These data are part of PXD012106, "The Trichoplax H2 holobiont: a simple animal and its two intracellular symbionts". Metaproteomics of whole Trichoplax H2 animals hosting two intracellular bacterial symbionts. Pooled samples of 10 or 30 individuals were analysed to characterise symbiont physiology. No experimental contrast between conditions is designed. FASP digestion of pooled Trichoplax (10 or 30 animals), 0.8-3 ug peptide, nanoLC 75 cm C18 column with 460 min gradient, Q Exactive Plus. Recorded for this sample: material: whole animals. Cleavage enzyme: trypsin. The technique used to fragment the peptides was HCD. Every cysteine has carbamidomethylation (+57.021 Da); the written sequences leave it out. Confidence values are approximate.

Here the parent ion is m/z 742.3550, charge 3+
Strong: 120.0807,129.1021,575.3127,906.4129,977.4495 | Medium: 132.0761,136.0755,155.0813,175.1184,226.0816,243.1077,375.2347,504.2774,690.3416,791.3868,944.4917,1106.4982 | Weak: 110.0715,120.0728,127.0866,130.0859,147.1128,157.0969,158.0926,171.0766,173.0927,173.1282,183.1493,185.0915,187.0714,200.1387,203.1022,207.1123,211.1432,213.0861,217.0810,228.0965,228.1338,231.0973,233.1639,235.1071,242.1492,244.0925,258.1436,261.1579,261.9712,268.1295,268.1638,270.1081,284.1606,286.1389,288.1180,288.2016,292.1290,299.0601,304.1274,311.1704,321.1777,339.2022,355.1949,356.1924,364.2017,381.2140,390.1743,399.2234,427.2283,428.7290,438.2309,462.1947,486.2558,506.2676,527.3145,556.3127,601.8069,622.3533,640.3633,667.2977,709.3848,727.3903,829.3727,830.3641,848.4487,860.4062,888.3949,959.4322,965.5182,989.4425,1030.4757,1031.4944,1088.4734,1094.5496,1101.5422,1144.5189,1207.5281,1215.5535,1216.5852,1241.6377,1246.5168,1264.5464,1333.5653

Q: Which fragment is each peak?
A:
mz,ion
120.0807,immonium F
157.0969,internal PS-CO
158.0926,y1-NH3
175.1184,y1
185.0915,internal PS
187.0714,internal AD
203.1022,internal TE-CO
207.1123,internal SF-CO
213.0861,internal TE-H2O
217.0810,internal DT
231.0973,internal TE
235.1071,internal SF
242.1492,b2
268.1295,internal PST-H2O
270.1081,internal GTE-H2O
286.1389,internal PST
288.1180,internal GTE
288.2016,y2
292.1290,internal FSG
339.2022,b3
355.1949,b7-H2O^2
364.2017,b7^2
375.2347,y3
399.2234,internal PSTI
428.7290,b8-H2O^2
486.2558,internal PSTIS
504.2774,y4
575.3127,y5
622.3533,b6-H2O
640.3633,b6
667.2977,y13-H2O^2
690.3416,y6
709.3848,b7-H2O
727.3903,b7
791.3868,y7
888.3949,y8-H2O
906.4129,y8
959.4322,y9-H2O
977.4495,y9
1088.4734,y10-H2O
1101.5422,b11-H2O
1106.4982,y10
1207.5281,y11

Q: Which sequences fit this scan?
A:
* [Acetyl]-AKPSTISFSGTEADTDAESLR - 0.98